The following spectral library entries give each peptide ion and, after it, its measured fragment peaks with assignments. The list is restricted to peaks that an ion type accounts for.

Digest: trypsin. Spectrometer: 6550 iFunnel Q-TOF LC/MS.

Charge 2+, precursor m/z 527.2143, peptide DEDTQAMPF
70.065: 93 = immonium P
74.061: 11 = immonium T
84.045: 14 = immonium E-H2O
104.054: 15 = immonium M
120.079: 5 = immonium F
166.085: 7 = y1
217.082: 9 = a2
263.139: 100 = y2
301.153: 16 = internal TQA
345.143: 8 = internal DTQ
394.177: 6 = y3
443.140: 8 = b4-H2O
461.153: 7 = b4
571.209: 5 = b5-H2O
660.247: 19 = b6
Probability correct: 95%

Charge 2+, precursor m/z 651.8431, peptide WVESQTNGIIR
72.082: 6 = immonium V
86.096: 13 = immonium L/I
159.091: 47 = immonium W
175.117: 10 = y1
217.080: 4 = internal ES
229.116: 5 = internal VE
258.160: 100 = a2
286.154: 37 = b2
288.203: 6 = y2
415.196: 9 = b3
458.299: 11 = y4
572.351: 5 = y5
673.400: 7 = y6
801.454: 8 = y7
888.485: 16 = y8
999.515: 9 = y9-H2O
1017.533: 41 = y9
1116.593: 4 = y10
Probability correct: 99%

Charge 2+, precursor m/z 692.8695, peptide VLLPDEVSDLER
70.065: 14 = immonium P
72.081: 13 = immonium V
84.046: 3 = immonium E-H2O
86.097: 48 = immonium L/I
175.119: 6 = y1
185.092: 2 = internal PD-CO
185.165: 36 = a2
199.180: 2 = internal LL-CO
213.087: 12 = internal PD
213.161: 100 = b2
227.174: 3 = internal LL
326.171: 2 = internal LPD
326.244: 11 = b3
342.132: 8 = internal PDE
417.240: 9 = y3
441.197: 3 = internal PDEV
514.262: 2 = y4-H2O
521.742: 2 = y9-NH3²⁺
530.251: 24 = y9²⁺
532.268: 3 = y4
586.793: 9 = y10²⁺
619.306: 10 = y5
634.339: 2 = y11-H2O²⁺
683.858: 2 = p-H2O²⁺
718.373: 6 = y6
847.413: 6 = y7
962.440: 7 = y8
1059.492: 41 = y9
1172.574: 4 = y10
Probability correct: 99%